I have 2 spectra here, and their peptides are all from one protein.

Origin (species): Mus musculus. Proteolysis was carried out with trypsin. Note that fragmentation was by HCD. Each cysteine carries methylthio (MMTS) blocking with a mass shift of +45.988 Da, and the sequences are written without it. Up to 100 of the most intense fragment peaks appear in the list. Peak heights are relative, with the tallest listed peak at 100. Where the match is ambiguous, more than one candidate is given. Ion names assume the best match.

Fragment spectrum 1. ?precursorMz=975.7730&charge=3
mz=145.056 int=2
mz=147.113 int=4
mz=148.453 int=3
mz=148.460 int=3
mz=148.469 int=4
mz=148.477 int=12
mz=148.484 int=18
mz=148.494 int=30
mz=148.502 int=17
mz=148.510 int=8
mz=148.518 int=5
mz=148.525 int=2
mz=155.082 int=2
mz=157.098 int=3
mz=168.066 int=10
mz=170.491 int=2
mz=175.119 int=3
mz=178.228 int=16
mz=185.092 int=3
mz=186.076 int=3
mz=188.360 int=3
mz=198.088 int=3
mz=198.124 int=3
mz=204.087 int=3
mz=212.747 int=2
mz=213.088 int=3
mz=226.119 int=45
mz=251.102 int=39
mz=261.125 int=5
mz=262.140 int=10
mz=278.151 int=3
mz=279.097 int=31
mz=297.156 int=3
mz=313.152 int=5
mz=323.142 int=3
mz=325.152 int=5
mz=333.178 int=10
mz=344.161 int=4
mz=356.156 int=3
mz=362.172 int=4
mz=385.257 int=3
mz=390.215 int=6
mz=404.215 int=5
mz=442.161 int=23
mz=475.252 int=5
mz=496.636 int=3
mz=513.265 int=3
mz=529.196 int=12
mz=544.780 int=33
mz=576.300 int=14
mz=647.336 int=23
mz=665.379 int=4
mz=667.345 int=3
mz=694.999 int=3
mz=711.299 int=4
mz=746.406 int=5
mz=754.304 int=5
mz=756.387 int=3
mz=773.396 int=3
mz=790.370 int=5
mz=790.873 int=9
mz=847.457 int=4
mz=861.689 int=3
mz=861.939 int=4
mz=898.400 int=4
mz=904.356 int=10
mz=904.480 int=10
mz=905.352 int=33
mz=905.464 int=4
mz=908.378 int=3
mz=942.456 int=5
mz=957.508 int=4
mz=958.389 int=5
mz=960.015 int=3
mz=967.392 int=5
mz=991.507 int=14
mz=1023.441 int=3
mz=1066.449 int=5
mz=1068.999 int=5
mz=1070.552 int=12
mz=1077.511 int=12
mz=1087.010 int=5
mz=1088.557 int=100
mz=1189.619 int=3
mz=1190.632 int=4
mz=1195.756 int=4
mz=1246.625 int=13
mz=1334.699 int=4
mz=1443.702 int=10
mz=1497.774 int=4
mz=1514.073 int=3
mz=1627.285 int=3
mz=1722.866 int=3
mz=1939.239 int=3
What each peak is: [(147.11, "y1"), (262.14, "y2"), (333.18, "y3"), (404.22, "y4"), (475.25, "y5"), (576.30, "y6"), (647.34, "y7"), (746.41, "y8"), (847.46, "y9"), (904.48, "y10"), (991.51, "y11"), (1088.56, "y12"), (544.78, "y12++"), (1189.62, "y13"), (1246.63, "y14"), (279.10, "b2"), (442.16, "b3"), (529.20, "b4"), (754.30, "b6"), (1070.55, "y12-H2O"), (1443.70, "y17-H2O"), (1077.51, "y23-H2O++"), (251.10, "a2"), (157.10, "internal SP-CO"), (185.09, "internal SP"), (198.12, "internal PQ-CO"), (226.12, "internal PQ"), (261.13, "internal PY"), (313.15, "internal SPQ"), (344.16, "internal PYT-H2O"), (362.17, "internal PYT"), (513.27, "internal PSGTVA"), (711.30, "internal PYTGYE"), (1190.63, "y13 M+1")]
Peptide call: DYYSPQPYTGYEGGTGTPSGTVATAAADK
Certainty: firm
Other possibilities: nothing close

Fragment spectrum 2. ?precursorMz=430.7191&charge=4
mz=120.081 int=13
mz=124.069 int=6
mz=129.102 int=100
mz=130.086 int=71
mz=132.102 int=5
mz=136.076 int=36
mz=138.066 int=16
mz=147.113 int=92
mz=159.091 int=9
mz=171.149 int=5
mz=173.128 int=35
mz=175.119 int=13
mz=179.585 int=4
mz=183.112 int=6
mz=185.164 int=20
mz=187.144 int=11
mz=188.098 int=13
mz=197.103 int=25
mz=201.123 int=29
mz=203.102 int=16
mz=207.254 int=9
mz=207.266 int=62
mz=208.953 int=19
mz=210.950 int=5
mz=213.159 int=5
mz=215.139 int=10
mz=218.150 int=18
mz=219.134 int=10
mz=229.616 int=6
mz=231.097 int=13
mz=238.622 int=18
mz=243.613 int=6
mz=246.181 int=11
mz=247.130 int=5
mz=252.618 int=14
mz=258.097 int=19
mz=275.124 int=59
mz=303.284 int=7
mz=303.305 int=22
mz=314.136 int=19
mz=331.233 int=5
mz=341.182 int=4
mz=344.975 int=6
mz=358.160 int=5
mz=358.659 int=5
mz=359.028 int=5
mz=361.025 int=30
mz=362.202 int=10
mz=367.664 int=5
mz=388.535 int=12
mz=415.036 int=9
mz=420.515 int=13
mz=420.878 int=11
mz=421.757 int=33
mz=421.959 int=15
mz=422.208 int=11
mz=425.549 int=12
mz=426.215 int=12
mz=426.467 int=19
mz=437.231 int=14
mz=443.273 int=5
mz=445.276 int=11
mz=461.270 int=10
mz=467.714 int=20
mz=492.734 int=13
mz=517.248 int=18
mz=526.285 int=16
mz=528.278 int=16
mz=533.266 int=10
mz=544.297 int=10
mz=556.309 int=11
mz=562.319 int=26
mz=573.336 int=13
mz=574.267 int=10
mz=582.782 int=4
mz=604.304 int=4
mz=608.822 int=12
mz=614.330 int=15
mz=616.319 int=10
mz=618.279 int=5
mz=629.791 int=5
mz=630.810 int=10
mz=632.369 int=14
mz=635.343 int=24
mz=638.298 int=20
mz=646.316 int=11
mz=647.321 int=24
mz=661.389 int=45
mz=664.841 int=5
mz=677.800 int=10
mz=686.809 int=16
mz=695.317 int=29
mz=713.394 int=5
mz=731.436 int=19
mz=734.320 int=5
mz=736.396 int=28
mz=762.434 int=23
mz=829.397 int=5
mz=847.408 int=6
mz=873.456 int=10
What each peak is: [(147.11, "y1"), (218.15, "y2"), (331.23, "y3"), (445.28, "y4"), (573.34, "y5"), (736.40, "y6"), (873.46, "y7"), (437.23, "y7++"), (544.30, "y9++"), (608.82, "y10++"), (275.12, "b2"), (138.07, "b2++"), (252.62, "b4++"), (734.32, "b6"), (367.66, "b6++"), (847.41, "b7"), (492.73, "b8++"), (574.27, "b9++"), (638.30, "b10++"), (695.32, "b11++"), (129.10, "y1-H2O"), (130.09, "y1-NH3"), (201.12, "y2-NH3"), (556.31, "y5-NH3"), (358.16, "b3-H2O"), (179.59, "b3-H2O++"), (243.61, "b4-H2O++"), (358.66, "b6-H2O++"), (829.40, "b7-H2O"), (686.81, "b11-NH3++"), (247.13, "a2"), (426.22, "parent-H2O++++"), (426.47, "parent-NH3++++"), (136.08, "Imm-Y")]
Peptide call: HHTQETLHYQNLAK
Certainty: firm
Other possibilities: nothing close

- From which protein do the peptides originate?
  Retinoic acid-induced protein 1 (Rai1, Q61818).